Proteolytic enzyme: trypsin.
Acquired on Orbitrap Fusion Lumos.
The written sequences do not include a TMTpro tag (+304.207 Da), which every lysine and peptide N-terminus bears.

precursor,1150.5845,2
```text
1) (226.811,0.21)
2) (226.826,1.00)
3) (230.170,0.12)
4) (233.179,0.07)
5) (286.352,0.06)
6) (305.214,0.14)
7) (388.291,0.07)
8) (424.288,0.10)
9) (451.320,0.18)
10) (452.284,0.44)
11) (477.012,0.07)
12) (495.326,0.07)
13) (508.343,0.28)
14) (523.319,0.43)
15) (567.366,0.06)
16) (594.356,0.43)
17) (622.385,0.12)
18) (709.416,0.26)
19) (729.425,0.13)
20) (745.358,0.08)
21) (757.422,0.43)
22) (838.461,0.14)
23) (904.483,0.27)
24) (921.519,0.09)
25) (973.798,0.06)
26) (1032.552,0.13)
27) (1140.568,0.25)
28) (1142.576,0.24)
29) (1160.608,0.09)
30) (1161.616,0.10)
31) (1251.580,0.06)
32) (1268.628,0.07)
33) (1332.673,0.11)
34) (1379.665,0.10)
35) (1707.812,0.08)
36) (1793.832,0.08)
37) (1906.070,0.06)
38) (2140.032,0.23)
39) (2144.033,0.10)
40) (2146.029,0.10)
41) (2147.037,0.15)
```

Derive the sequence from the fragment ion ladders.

Precursor: m/z 1150.5845; charge: 2+; neutral mass: 2299.154 Da.

With water plus a proton (19.018) as the starting point, the y ladder from the C-terminus reads:
y1 451.320: +432.302 = K(+304.21)
y2 508.343: +57.023 = G
y3 622.385: +114.042 = N
y4 709.416: +87.031 = S
y5 838.461: +129.045 = E
y 1140.568: +302.107 = a gap of unknown composition
y 1268.628: +128.060 = Q
From: last y ion; to: whole peptide (MH+); difference: 1031.53 = a gap of unknown composition

b series, reading in from the N-terminus, initial value a proton (1.007):
b1 452.284: +451.277 = F with the terminal +304.21
b2 523.319: +71.035 = A
b3 594.356: +71.037 = A
b4 757.422: +163.066 = Y
b5 904.483: +147.061 = F
b6 1032.552: +128.069 = Q
b7 1160.608: +128.056 = Q

Partial sequence: FAAYFQQ[302.107]ESNGK.

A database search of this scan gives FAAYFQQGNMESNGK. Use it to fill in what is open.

- GNM: calculated 302.105, observed 302.107
Its calculated mass is 2299.155 Da, and the precursor gives 2299.154.

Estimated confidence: 0.99
Annotated peaks:
b1 452.284
b2 523.319
b4 757.422
b3 594.356
y2 508.343
b5 904.483
y4 709.416
y8 1140.568
y1 451.320
cleaved tag 305.214
y5 838.461
b6 1032.552
a4 729.425
y3 622.385
y10-NH3 1379.665
a1 424.288
b7 13C 1161.616
b7 1160.608
a2 495.326
y9 1268.628
y9-NH3 1251.580